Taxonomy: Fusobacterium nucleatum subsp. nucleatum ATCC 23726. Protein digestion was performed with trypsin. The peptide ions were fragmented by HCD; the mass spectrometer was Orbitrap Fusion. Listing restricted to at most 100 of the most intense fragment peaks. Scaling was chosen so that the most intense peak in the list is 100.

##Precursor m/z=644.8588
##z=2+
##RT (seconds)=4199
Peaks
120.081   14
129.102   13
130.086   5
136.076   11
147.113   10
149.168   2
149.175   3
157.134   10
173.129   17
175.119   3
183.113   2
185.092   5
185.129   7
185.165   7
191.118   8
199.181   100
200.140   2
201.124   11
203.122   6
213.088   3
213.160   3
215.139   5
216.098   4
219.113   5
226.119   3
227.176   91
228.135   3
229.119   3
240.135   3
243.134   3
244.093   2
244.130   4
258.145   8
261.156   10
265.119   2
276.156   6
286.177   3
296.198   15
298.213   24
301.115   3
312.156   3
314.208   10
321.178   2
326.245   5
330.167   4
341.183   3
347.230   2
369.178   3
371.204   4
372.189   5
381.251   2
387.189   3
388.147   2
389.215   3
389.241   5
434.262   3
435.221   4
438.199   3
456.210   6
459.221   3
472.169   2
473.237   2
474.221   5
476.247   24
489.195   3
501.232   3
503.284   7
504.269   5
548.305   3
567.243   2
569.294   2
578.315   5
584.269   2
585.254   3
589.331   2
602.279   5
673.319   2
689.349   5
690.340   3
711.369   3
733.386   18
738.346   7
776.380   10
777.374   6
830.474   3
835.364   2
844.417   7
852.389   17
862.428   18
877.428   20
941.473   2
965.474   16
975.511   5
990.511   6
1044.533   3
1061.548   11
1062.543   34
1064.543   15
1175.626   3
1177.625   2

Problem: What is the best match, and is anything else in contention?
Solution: LLSIESGISQNK
Conf.: 0.99

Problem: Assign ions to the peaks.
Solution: 129.102 = y1-H2O, 130.086 = y1-NH3, 147.113 = y1, 173.129 = LS-CO internal, 183.113 = LS-H2O internal, 199.181 = a2, 201.124 = LS internal, 215.139 = IE-CO internal, 216.098 = SQ internal, 227.176 = b2, 240.135 = SGI-H2O internal, 243.134 = IE internal, 244.130 = y2-NH3, 258.145 = SGI internal, 261.156 = y2, 296.198 = b3-H2O, 312.156 = SIE-H2O internal, 314.208 = b3, 330.167 = SIE internal, 371.204 = y3-H2O, 372.189 = y3-NH3, 387.189 = IESG internal, 389.215 = y3, 459.221 = y4-NH3, 476.247 = y4, 589.331 = y5, 733.386 = y7, 844.417 = y8-H2O, 862.428 = y8, 975.511 = y9, 1044.533 = y10-H2O, 1062.543 = y10, 1175.626 = y11

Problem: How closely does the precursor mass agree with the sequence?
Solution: theoretical_mz=644.8590; error=-0.3 ppm.